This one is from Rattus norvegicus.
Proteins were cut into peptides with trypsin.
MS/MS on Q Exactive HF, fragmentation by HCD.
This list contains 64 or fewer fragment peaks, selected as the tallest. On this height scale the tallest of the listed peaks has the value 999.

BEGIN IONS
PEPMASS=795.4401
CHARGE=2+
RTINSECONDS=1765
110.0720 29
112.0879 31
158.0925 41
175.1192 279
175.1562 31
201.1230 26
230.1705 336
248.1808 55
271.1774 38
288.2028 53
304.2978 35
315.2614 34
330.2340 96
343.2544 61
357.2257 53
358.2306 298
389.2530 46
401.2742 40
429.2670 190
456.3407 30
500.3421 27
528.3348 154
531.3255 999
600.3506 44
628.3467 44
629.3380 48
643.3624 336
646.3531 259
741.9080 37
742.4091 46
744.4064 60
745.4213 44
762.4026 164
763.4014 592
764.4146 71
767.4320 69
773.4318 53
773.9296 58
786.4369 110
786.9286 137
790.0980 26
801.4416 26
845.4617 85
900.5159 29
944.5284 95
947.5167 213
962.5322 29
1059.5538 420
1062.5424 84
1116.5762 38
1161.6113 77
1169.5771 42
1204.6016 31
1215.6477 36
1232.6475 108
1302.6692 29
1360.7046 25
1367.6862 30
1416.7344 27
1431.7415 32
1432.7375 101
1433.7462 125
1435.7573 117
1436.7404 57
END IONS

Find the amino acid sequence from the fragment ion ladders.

Given a precursor m/z of 795.4401 and a charge of 2+, the neutral mass equals 1588.866 Da.

With water plus a proton (19.018) as the starting point, the y ladder from the C-terminus reads:
y1 175.1192: +156.1014 = R
y2 288.2028: +113.0836 = L/I
y ion 531.3255: +243.1227 = a gap that could be R + S
y ion 646.3531: +115.0276 = possibly D
y ion 745.4213: +99.0682 = V
y ion 947.5167: +202.0954 = a gap that could be A + M, or T + T
y ion 1062.5424: +115.0257 = D
y ion 1161.6113: +99.0689 = V
y ion 1232.6475: +71.0362 = A
Subtract the last y ion from the whole peptide (MH+): 357.23 = Q with the terminal +229.16

b ions, from the N-terminus, starting at a proton (1.007):
b1 358.2306: +357.2233 = Q with the terminal +229.16
b2 429.2670: +71.0364 = A
b3 528.3348: +99.0678 = V
b4 643.3624: +115.0276 = D
b5 744.4064: +101.0440 = T
b6 845.4617: +101.0553 = T
b7 944.5284: +99.0667 = V
b8 1059.5538: +115.0254 = possibly D
b9 1116.5762: +57.0224 = G
b10 1215.6477: +99.0715 = V
b11 1302.6692: +87.0215 = S
The last b ion falls 269.19 short of MH+ minus water, which corresponds to a gap that could be L/I + R

Result: (+229.16)-QAVDTTV[gap 115.0254]GVSLR, incomplete where a mass is shown. Read L as L or I.

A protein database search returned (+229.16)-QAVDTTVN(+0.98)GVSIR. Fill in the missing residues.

115.0254 = N(+0.98) (calculated 115.027)
The peptide's calculated mass is 1588.862 Da.

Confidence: 99%
Labelled peaks: 175.1192: y1+; 288.2028: y2+; 531.3255: y5+; 646.3531: y6+; 745.4213: y7+; 947.5167: y9+; 1062.5424: y10+; 1161.6113: y11+; 1232.6475: y12+; 358.2306: b1+; 429.2670: b2+; 528.3348: b3+; 643.3624: b4+; 744.4064: b5+; 845.4617: b6+; 944.5284: b7+; 1059.5538: b8+; 1116.5762: b9+; 1215.6477: b10+; 1302.6692: b11+; 158.0925: y1-NH3+; 271.1774: y2-NH3+; 357.2257: y3-H2O+; 628.3467: y6-H2O+; 330.2340: a1+; 401.2742: a2+; 500.3421: a3+; 786.4369: prec-H2O++; 786.9286: prec-NH3++; 201.1230: int(TV); 112.0879: imm(R-NH3); 230.1705: intact tag